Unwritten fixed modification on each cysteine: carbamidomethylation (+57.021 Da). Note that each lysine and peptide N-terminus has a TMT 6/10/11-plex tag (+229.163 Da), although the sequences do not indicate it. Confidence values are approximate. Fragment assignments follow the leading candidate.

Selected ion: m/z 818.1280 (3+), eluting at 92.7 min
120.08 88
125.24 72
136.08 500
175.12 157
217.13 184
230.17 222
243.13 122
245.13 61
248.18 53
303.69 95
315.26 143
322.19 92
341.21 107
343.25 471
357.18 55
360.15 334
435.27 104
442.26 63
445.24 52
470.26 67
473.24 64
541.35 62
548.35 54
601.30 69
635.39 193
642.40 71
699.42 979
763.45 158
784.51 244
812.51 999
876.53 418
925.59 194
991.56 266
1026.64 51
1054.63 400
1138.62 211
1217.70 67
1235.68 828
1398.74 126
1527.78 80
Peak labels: y(1)+ +R at 175.12, y(2)+ +F at 322.19, y(3)+ +I at 435.27, y(4)+ +I at 548.35, y(5)+ +S at 635.39, y(6)+ +Q at 763.45, y(7)+ +L at 876.53, y(8)+ +D at 991.56, y(9)+ +F at 1138.62, y(10)+ +P at 1235.68, y(11)+ +Y at 1398.74, y(12)+ +E at 1527.78, b(1)+ +I at 343.25, b(3)+ +PT at 541.35, b(4)+ +T at 642.40, b(5)+ +G at 699.42, b(6)+ +I at 812.51, b(7)+ +I at 925.59, b(8)+ +E at 1054.63, b(9)+ +Y at 1217.70, a(1)+ at 315.26, a(6)+ at 784.51, a(8)+ at 1026.64, internal PF-CO at 217.13, internal IE at 243.13, internal PF at 245.13, internal DLQ at 357.18, internal PFD at 360.15, internal LQSI at 442.26, internal PTTGI at 470.26, internal PFDL at 473.24, internal PFDLQ at 601.30, imm. F at 120.08, imm. Y at 136.08, cleaved tag at 230.17
Proposed sequence: IPTTGIIEYPFDLQSIIFR - near certain, 99%
Modified residues: only the fixed ones | Elemental formula: C114[13C]4H183N24[15N]O31 | Monoisotopic mass: 2451.3616 Da | Mass error: +0.2 ppm | Intensity explained: 96% | Measured neutral mass: 2451.362 Da | Order not shown by the fragments: P2-T3

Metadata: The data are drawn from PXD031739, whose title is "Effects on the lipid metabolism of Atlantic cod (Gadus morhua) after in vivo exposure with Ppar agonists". The specimen is from Gadus morhua. Liver lysed in urea, trypsin digested, TMT 10-plex labelled, high-pH reversed-phase fractionated into 8 fractions, 2-hour nano-LC gradient, Q Exactive HF. The sample: material: liver. The digest was prepared with trypsin. MS/MS fragmentation: HCD.